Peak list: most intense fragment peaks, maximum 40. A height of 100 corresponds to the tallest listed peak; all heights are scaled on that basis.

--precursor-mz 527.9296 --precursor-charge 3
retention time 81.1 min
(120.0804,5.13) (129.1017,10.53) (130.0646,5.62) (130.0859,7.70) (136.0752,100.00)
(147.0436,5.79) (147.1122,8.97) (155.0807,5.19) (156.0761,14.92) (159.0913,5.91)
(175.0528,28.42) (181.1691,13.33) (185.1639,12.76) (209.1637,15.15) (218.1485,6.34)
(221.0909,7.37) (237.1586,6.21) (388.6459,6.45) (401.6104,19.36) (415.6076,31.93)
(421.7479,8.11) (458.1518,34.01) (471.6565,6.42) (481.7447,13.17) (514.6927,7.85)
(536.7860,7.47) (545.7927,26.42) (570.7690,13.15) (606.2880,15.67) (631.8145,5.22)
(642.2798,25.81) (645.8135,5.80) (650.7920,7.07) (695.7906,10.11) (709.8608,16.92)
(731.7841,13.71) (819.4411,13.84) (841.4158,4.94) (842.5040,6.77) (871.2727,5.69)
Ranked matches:
  YGVGDPILTEPAIAK plus a calcium ion in place of two protons (+37.947 Da), site not determined | 0.40
  other | 0.60
Observed mass: 1580.767 Da
Peak identities: 129.1017 y1-H2O; 130.0859 y1-NH3; 136.0752 immonium Y; 147.1122 y1; 218.1485 y2; 221.0909 b2; 421.7479 y8++; 631.8145 y12++; 709.8608 y14++

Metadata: This sample is of Mus musculus origin. Conditions of this sample: strain: C57BL/6J; material: quadriceps muscle; extract: multiplexed kinase inhibitor bead enrichment. Cleaved with trypsin. Data were collected with HCD fragmentation on Q Exactive HF.